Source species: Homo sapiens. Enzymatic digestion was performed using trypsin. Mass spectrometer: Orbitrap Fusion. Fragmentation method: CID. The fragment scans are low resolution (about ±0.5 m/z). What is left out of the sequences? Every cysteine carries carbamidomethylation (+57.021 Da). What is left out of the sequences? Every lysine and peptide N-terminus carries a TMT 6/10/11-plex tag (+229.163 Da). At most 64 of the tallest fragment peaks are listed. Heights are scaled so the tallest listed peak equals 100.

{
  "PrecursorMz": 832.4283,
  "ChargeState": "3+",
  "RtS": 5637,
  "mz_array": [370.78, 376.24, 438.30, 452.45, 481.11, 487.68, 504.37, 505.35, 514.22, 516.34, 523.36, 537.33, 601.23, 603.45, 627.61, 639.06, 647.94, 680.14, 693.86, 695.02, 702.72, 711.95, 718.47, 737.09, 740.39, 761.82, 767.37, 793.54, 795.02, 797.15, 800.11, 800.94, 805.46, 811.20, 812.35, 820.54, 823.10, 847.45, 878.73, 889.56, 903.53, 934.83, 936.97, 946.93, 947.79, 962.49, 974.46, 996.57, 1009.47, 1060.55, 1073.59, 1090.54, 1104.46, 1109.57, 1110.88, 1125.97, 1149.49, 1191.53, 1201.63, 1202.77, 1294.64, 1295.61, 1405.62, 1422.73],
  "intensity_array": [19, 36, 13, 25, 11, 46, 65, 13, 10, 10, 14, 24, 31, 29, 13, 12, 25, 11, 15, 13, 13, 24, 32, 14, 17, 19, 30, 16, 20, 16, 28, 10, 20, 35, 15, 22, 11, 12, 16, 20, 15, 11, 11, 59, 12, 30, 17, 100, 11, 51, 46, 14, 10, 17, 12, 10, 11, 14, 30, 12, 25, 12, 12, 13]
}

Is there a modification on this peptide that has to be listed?
Yes. Modification entry: oxidation on M1 and oxidation on M11.

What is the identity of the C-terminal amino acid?
The residue is lysine (K).

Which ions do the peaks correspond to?
- y1 +K, 376.24
- y2 +Q, 504.37
- y3 +V, 603.45
- y4 +D, 718.47
- y5 +E, 847.45
- y6 +D, 962.49
- y7 +M[+15.9949], 1109.57
- y9 +GQ, 1294.64
- y9(2+), 647.94
- y10 +Q, 1422.73
- y10(2+), 711.95
- y12(2+) +AV, 797.15
- y13(2+) +Y, 878.73
- b2 +M[+15.9949]H, 514.22
- b4 +LL, 740.39
- b4(2+), 370.78
- b5 +Y, 903.53
- b5(2+), 452.45
- b6 +A, 974.46
- b6(2+), 487.68
- b7 +V, 1073.59
- b7(2+), 537.33
- b8 +Q, 1201.63
- b8(2+), 601.23
- b10(2+) +GQ, 693.86
- b11(2+) +M[+15.9949], 767.37
- b13(2+) +DE, 889.56
- b14(2+) +D, 946.93
- b15(2+) +V, 996.57
- y10-17, 1405.62
- y2 M+1, 505.35
- b8 M+1, 1202.77
- y9 M+1, 1295.61

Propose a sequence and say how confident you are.
  M[+15.9949]HLLYAVQGQM[+15.9949]DEDVQK (prob. 99%)

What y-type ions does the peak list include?
y1, y2, y3, y4, y5, y6, y7, y9, y10, y12 and y13.

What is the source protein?
Ankycorbin (RAI14, Q9P0K7), residues 948 to 964.